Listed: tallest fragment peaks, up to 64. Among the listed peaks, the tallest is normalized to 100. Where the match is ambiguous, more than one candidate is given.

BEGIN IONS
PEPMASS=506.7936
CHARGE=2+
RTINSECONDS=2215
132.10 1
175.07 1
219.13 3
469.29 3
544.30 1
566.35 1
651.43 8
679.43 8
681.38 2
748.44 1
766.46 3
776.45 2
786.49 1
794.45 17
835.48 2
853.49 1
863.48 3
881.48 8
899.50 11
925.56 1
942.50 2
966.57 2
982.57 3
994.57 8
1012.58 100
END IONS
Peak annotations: parent 1012.58 | b7 794.45 | b8 881.48 | b6 679.43 | a6 651.43 | b4 469.29 | a7 766.46 | y2 219.13 | b8-H2O 863.48 | b7-H2O 776.45 | y8 925.56 | a8 853.49 | y5 544.30 | b5 566.35 | y1 132.10
Sequences that fit: {"SPRKPIDSL": "very strong"}
Chemical formula: C44H77N13O14; Precursor mass error: +1.3 ppm; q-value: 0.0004; Taxon: Homo sapiens; Observed mass: 1011.573 Da; Residues the ladder does not order: P2-K4

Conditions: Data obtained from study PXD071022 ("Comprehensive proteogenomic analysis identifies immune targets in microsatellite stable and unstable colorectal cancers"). Derived from Homo sapiens. Conditions of this sample: material: primary tumor tissue (colon); clinical group: colorectal adenocarcinoma; extract: HLA class I peptides (W6/32 immunoprecipitation). No enzymatic digestion preceded the measurement of these peptides. MS/MS acquired on Orbitrap Ascend.